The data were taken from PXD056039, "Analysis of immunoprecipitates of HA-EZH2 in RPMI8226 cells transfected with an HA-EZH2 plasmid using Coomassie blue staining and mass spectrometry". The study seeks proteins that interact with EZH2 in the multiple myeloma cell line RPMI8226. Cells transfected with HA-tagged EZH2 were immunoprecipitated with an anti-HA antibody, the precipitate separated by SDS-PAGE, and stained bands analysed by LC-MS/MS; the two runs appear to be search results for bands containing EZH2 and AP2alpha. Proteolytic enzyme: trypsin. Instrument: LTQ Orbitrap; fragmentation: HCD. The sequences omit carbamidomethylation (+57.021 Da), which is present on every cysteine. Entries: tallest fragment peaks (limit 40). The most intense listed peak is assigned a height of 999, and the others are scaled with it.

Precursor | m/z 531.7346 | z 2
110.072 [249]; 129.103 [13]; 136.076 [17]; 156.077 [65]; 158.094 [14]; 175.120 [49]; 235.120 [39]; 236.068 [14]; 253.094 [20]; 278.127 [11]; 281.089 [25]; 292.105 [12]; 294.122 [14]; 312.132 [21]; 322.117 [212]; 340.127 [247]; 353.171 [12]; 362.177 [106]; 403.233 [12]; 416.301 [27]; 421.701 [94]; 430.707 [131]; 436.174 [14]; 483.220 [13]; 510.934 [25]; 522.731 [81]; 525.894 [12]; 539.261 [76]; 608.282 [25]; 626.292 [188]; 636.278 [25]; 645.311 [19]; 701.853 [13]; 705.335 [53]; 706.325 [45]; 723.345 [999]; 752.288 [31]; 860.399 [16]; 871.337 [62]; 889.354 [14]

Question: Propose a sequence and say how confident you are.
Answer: SDHPSGGSYR
Reliability: 99%

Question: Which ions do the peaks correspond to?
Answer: 110.072 imm(H); 136.076 imm(Y); 158.094 y1-NH3; 175.120 y1; 235.120 internal HP; 253.094 internal DH; 312.132 a3; 322.117 b3-H2O; 340.127 b3; 353.171 y7-H2O(2+); 362.177 y7(2+); 421.701 y8-H2O(2+); 430.707 y8(2+); 522.731 p-H2O(2+); 539.261 y5; 608.282 y6-H2O; 626.292 y6; 705.335 y7-H2O; 706.325 y7-NH3; 723.345 y7; 860.399 y8

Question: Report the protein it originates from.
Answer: RNA-binding motif protein, X chromosome (RBMX, P38159), residues 273 to 282 (other genes whose proteins hold it: 1).

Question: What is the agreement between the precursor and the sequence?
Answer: Compared with the calculated m/z (531.7336), the error amounts to +1.9 ppm.